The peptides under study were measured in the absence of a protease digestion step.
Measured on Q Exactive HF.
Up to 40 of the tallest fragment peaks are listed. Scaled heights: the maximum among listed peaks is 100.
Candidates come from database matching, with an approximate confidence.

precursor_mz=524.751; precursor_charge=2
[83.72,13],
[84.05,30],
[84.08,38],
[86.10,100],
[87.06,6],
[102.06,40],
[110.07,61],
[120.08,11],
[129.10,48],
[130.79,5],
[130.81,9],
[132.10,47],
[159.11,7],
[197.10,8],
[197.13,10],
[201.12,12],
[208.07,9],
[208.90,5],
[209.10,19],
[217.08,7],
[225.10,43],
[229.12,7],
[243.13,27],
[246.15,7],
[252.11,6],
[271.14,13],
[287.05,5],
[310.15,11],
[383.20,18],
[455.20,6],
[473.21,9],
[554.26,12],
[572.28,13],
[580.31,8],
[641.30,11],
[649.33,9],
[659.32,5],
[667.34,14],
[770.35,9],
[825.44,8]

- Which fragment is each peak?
  84.05 is Imm-E-H2O | 86.10 is Imm-L/I | 102.06 is Imm-E | 110.07 is Imm-H | 132.10 is y(1) | 209.10 is b(2) | 217.08 is internal-SE | 243.13 is y(2)-H2O | 310.15 is b(3) | 455.20 is b(4)-H2O | 473.21 is b(4) | 572.28 is b(5) | 641.30 is b(6)-H2O | 659.32 is b(6) | 770.35 is b(7)-H2O

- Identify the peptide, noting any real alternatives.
  1) AHTYVSEEL | 0.99

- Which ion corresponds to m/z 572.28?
  m/z 572.28 is due to b(5), that is, the first 5 residues (AHTYV), charge 1+.

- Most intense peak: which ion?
  The peak at m/z 86.10 is assigned to Imm-L/I, which represents the immonium ion of leucine or isoleucine.

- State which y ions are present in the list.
  y1.